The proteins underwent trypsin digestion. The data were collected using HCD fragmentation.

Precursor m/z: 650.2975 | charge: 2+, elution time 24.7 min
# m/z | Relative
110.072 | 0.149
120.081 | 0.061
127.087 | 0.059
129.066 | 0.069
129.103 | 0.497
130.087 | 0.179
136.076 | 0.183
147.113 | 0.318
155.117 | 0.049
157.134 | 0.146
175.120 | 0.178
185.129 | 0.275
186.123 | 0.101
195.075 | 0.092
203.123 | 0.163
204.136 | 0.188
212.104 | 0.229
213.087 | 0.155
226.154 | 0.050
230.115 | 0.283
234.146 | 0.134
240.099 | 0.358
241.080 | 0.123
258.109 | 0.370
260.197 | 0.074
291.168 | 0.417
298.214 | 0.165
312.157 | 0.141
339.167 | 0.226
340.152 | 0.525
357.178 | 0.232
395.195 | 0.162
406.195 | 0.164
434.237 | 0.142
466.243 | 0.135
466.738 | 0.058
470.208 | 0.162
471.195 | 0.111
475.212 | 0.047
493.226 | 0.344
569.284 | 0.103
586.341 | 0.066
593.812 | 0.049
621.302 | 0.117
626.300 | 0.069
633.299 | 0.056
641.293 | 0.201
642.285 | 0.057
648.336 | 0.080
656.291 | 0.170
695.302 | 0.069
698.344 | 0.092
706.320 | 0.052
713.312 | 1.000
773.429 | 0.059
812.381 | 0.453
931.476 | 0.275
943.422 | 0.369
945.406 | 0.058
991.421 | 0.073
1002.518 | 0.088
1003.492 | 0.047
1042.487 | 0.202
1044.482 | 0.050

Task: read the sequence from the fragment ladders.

Neutral mass 1298.580 Da (precursor m/z 650.2975, 2+).

y series, reading in from the C-terminus, initial value water plus a proton (19.018):
y1 147.113: +128.095 = K
y2 204.136: +57.023 = G
y3 291.168: +87.032 = S
y4 406.195: +115.027 = D
y5 493.226: +87.031 = S
y6 656.291: +163.065 = Y
y7 713.312: +57.021 = G
y8 812.381: +99.069 = V
y9 943.422: +131.041 = M
y10 1042.487: +99.065 = V
Subtract the last y ion from the whole peptide (MH+): 257.10 = a gap consistent with A + W, or E + Q

b-ion series, N-terminus onward, starting at 1.007 (a proton):
b2 258.109: +257.102 = a gap consistent with A + W, or E + Q
b3 357.178: +99.069 = V

Partial sequence: [257.102]VMVGYSDSGK.

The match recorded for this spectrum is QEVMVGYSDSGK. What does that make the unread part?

QE weighs 257.101, for the gap of 257.102.
Its calculated mass is 1298.581 Da, and the precursor gives 1298.580.

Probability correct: 99%
Fragment annotation: 129.103: y1-H2O | 130.087: y1-NH3 | 136.076: imm(Y) | 147.113: y1 | 186.123: y2-H2O | 204.136: y2 | 230.115: a2 | 240.099: b2-H2O | 241.080: b2-NH3 | 258.109: b2 | 291.168: y3 | 339.167: b3-H2O | 340.152: b3-NH3 | 357.178: b3 | 406.195: y4 | 470.208: b4-H2O | 471.195: b4-NH3 | 475.212: y5-H2O | 493.226: y5 | 626.300: b6-H2O | 641.293: prec-H2O(2+) | 656.291: y6 | 695.302: y7-H2O | 713.312: y7 | 812.381: y8 | 943.422: y9 | 991.421: b9-H2O | 1042.487: y10